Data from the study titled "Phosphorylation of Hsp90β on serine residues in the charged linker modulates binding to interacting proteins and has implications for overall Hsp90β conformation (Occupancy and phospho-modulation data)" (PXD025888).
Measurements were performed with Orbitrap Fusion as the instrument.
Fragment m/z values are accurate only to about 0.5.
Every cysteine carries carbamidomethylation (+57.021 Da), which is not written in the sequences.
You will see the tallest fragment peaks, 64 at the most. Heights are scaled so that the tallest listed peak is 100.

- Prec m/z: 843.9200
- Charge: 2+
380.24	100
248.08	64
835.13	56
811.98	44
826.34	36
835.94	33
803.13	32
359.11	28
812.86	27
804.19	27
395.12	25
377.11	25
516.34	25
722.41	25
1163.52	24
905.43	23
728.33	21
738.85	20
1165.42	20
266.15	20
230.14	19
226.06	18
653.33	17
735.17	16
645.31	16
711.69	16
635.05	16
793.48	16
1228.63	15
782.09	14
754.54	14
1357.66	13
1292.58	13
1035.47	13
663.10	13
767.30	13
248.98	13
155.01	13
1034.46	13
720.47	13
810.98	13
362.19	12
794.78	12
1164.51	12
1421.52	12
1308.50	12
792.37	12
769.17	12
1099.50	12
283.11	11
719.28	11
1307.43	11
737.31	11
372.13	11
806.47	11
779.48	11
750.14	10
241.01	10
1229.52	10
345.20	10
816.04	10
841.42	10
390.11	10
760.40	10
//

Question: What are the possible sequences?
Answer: {"EK(+8.01)EEEELM(+15.99)EK(+8.01)PQK(+8.01)": "99%"}

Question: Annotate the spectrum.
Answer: y1 (155.01); b2-H2O (248.08); b2 (266.15); y2 (283.11); y3-H2O (362.19); b3-H2O (377.11); y3 (380.24); b3 (395.12); y4 (516.34); y5 (645.31); b5 (653.33); y12^2+ (779.48); y6 (792.37); precursor-H2O^2+ (835.13); y7 (905.43); y8 (1034.46); y9 (1163.52); y9 13C (1164.51); y10 (1292.58); b10 (1307.43); y11 (1421.52)

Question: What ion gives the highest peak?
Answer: m/z 380.24 is labelled y3, which refers to the last 3 residues (PQK), charge 1+.